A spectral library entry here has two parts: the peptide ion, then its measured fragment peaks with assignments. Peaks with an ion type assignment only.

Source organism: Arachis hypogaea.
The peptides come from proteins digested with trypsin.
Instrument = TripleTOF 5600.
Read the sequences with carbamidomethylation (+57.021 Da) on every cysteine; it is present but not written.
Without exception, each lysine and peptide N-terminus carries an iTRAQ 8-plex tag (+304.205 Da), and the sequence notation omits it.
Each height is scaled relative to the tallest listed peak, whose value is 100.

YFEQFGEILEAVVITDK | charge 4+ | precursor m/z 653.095
468.272  100 b(1); 451.321  67 y(1); 1205.567  63 b(7); 744.401  48 b(3); 667.398  45 y(3)
872.420  42 b(4); 566.340  33 y(2); 780.481  30 y(4); 440.281  25 y(5)^2; 1019.528  22 b(5)
615.359  21 b(2); 136.077  21 imm. Y; 314.172  21 internal LEA
P(correct): 99%